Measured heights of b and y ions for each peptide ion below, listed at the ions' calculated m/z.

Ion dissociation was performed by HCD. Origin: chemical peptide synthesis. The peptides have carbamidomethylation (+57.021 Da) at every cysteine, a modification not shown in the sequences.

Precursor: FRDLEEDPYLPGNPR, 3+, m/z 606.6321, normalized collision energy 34
[
175.119: I = 110 "y1"
270.648: I = 160 "y5(2+)"
272.172: I = 80 "y2"
304.177: I = 20 "b2"
386.215: I = 30 "y3"
419.204: I = 40 "b3"
443.236: I = 160 "y4"
453.204: I = 10 "b7(2+)"
501.730: I = 10 "b8(2+)"
532.288: I = 40 "b4"
540.289: I = 999 "y5"
653.373: I = 170 "y6"
661.330: I = 90 "b5"
790.373: I = 90 "b6"
816.436: I = 70 "y7"
905.400: I = 599 "b7"
913.489: I = 40 "y8"
1002.453: I = 60 "b8"
1165.516: I = 110 "b9"
1278.600: I = 10 "b10"
]

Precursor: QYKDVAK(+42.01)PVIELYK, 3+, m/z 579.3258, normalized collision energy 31
[
147.113: I = 70 "y1"
310.176: I = 80 "y2"
420.224: I = 10 "b3"
423.260: I = 80 "y3"
431.258: I = 300 "y7(2+)"
438.235: I = 40 "b7(2+)"
516.310: I = 60 "y8(2+)"
535.251: I = 30 "b4"
634.320: I = 80 "b5"
665.387: I = 250 "y5"
705.357: I = 350 "b6"
764.455: I = 130 "y6"
804.456: I = 10 "y13(2+)"
861.508: I = 999 "y7"
875.462: I = 60 "b7"
1031.614: I = 20 "y8"
]

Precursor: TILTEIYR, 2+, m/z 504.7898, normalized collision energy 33
[
175.119: I = 100 "y1"
215.139: I = 260 "b2"
338.182: I = 20 "y2"
451.266: I = 90 "y3"
580.309: I = 160 "y4"
681.357: I = 380 "y5"
794.441: I = 999 "y6"
907.525: I = 20 "y7"
]